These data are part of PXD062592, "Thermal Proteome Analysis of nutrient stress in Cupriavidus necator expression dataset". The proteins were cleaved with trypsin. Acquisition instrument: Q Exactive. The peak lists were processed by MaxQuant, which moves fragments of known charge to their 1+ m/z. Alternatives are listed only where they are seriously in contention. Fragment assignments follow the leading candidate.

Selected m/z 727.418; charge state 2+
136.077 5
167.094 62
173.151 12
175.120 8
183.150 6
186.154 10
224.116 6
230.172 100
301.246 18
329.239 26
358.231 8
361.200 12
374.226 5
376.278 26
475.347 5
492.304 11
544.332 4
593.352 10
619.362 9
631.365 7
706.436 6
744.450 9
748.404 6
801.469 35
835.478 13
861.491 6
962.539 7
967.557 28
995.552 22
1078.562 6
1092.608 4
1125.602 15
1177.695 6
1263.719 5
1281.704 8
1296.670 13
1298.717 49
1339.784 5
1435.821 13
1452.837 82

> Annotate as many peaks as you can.
y1 +K(+229.16): 376.278
y3 +NE: 619.362
y4 +E: 748.404
y5 +L: 861.491
y6 +T: 962.539
y7 +Y: 1125.602
b1 +(+229.16)-V: 329.239
b2 +Y: 492.304
b3 +T: 593.352
b4 +L: 706.436
b5 +E: 835.478
b7 +NE: 1078.562
a1: 301.246
immonium Y: 136.077
whole tag: 230.172

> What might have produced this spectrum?
* (+229.16)-VYTLENEK(+229.16) (high, 99%)

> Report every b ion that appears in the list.
b1, b2, b3, b4, b5 and b7.

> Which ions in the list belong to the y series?
y1, y3, y4, y5, y6 and y7.